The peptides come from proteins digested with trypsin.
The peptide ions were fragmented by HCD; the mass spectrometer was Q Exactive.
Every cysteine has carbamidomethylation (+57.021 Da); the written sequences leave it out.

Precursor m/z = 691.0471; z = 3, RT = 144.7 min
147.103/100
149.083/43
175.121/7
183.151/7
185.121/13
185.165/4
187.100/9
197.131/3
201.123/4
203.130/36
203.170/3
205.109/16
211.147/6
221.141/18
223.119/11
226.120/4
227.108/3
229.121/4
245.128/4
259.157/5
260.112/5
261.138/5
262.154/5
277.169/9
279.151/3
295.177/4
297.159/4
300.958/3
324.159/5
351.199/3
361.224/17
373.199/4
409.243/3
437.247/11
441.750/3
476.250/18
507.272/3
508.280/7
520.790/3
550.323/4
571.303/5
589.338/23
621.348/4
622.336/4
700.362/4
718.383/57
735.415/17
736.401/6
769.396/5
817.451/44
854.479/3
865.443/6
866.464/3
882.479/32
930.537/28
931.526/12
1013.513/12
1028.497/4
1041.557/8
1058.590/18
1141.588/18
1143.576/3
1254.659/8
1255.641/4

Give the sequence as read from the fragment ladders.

The precursor ion at m/z 691.0471 carries charge 3+, so its neutral mass is 2070.119 Da.

In the y series, reading runs from the C-terminus and begins at water plus a proton (19.018):
y1 175.121: +156.103 = R
y2 262.154: +87.033 = S
y3 361.224: +99.070 = V
y4 476.250: +115.026 = D
y5 589.338: +113.088 = L/I
y6 718.383: +129.045 = E
y7 817.451: +99.068 = V
y8 930.537: +113.086 = L/I
y9 1058.590: +128.053 = Q
Difference between MH+ and the last y ion: 1012.54 = an unresolved gap

Series: b; read from: N-terminus; start: a proton (1.007):
b2 211.147: +210.140 = a gap consistent with L/I + P
b4 437.247: +226.100 = a gap consistent with E + P
b5 550.323: +113.076 = L/I
b7 735.415: +185.092 = a gap consistent with A + N, or G + Q
b8 882.479: +147.064 = F
b9 1013.513: +131.034 = M
b10 1141.588: +128.075 = Q
b11 1254.659: +113.071 = L/I

Partial sequence: [210.140 Da][226.100 Da]L[185.092 Da]FMQLVELDVSR. Each L may be isoleucine.

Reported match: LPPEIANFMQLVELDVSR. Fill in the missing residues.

210.140 = LP (calculated 210.137)
226.100 = PE (calculated 226.095)
185.092 = AN (calculated 185.080)
The peptide's calculated mass is 2070.082 Da.

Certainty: confident
Annotation: y1 = 175.121, a2 = 183.151, b2 = 211.147, int VE = 229.121, y2-NH3 = 245.128, int MQ = 260.112, y2 = 262.154, y5++ = 295.177, int PPE = 324.159, y3 = 361.224, b4 = 437.247, y4 = 476.250, int PPEIA = 508.280, y9-H2O++ = 520.790, b5 = 550.323, y5 = 589.338, y6-H2O = 700.362, y6 = 718.383, b7 = 735.415, y7 = 817.451, b8-NH3 = 865.443, b8 = 882.479, y8 = 930.537, b9 = 1013.513, y9-NH3 = 1041.557, y9 = 1058.590, b10 = 1141.588, b11 = 1254.659